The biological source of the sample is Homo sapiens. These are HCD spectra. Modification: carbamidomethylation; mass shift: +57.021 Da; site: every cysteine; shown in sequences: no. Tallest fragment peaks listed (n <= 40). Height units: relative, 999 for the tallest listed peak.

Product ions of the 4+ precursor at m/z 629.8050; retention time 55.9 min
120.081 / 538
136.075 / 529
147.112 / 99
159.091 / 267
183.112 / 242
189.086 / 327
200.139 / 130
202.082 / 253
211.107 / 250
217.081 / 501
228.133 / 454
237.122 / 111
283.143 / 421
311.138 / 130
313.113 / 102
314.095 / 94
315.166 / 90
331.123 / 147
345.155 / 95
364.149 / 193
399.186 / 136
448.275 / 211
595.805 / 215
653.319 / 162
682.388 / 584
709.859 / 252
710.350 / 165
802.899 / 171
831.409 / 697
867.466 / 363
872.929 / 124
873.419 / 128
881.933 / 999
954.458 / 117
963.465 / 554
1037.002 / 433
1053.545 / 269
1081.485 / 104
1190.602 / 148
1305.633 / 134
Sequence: INSEFYTGWLDHWGQPHSTIK (confidence 0.99)
Mods: none; Chemical formula: C117H162N30O33; Bonds covered: 15 of 20; Protein's organism: Homo sapiens
Annotation: 147.112: y1 | 448.275: y4 | 682.388: y6 | 867.466: y8 | 1053.545: y9 | 1190.602: y10 | 595.805: y10(2+) | 1305.633: y11 | 653.319: y11(2+) | 709.859: y12(2+) | 802.899: y13(2+) | 831.409: y14(2+) | 881.933: y15(2+) | 963.465: y16(2+) | 1037.002: y17(2+) | 228.133: b2 | 315.166: b3 | 872.929: y15-H2O(2+) | 873.419: y15-NH3(2+) | 954.458: y16-H2O(2+) | 211.107: b2-NH3 | 200.139: a2 | 189.086: int. ST | 202.082: int. NS | 217.081: int. SE | 283.143: int. FY-CO | 311.138: int. FY | 313.113: int. NSE-H2O | 331.123: int. NSE | 345.155: int. TGW | 364.149: int. SEF | 120.081: imm F | 136.075: imm Y | 159.091: imm W